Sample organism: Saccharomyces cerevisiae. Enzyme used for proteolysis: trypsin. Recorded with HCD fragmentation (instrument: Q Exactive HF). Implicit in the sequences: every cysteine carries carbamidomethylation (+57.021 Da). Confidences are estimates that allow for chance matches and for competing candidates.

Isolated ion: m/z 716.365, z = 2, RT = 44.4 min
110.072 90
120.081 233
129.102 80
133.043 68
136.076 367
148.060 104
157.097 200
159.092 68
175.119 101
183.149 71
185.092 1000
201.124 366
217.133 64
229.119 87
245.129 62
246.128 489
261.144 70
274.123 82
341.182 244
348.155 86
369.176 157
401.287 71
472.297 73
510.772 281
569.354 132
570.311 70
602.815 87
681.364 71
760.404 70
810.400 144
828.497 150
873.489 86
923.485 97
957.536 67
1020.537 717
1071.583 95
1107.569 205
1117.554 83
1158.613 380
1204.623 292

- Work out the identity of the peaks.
  133.043: a(1), 175.119: y(1), 246.128: a(2), 274.123: b(2), 401.287: y(3), 828.497: y(7), 957.536: y(8), 1071.583: y(9), 1158.613: y(10)

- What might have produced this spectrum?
  CISNELAQDLIR - near certain, 99%

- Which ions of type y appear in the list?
  y1, y3, y7, y8, y9 and y10.